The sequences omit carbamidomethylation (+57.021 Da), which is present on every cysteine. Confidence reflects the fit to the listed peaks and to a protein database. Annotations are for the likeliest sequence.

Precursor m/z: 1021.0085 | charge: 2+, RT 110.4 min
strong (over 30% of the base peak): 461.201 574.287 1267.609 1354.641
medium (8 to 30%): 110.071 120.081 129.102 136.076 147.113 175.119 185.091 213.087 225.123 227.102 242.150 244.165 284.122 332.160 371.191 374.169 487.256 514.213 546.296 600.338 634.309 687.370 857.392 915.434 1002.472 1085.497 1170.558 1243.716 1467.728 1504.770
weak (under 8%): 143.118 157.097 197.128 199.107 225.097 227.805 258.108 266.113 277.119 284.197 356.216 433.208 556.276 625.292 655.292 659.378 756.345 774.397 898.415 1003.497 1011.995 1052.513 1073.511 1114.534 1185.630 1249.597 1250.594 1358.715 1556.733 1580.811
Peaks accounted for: 120.081 immonium F, 157.097 a2+, 175.119 y1+, 185.091 b2+, 199.107 int. PE-CO, 227.102 int. PE, 277.119 int. FE, 332.160 b3+, 356.216 int. EII, 374.169 int. PFE, 433.208 a4+, 461.201 b4+, 487.256 int. PFEI, 546.296 a5+, 556.276 b5-H2O+, 574.287 b5+, 600.338 int. PFEII, 634.309 y12++, 659.378 a6+, 687.370 b6+, 774.397 b7+, 898.415 y8-NH3+, 915.434 y8+, 1002.472 y9+, 1011.995 prec-H2O++, 1073.511 y10+, 1170.558 y11+, 1249.597 y12-H2O+, 1250.594 y12-NH3+, 1267.609 y12+, 1354.641 y13+, 1467.728 y14+, 1580.811 y15+
Proposed peptides:
1) SPFEIISPPASPPEMTGQR (firm, 99%)
Molecular formula: C90H141N23O29S
Mass error: +1.9 ppm
Matched intensity: 64%
From protein: Microtubule-associated protein 1A (Map1a, Q9QYR6)
Location: 1762-1780
Taxon: Mus musculus
Stretches of unproven order: S1-P2, P12-Q18

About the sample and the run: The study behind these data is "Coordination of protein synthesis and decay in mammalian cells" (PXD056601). The material is from Mus musculus. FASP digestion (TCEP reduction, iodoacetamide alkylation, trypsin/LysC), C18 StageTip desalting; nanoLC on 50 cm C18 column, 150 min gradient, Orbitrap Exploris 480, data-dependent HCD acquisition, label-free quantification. enzyme=trypsin. These are HCD spectra acquired on Orbitrap Exploris 480.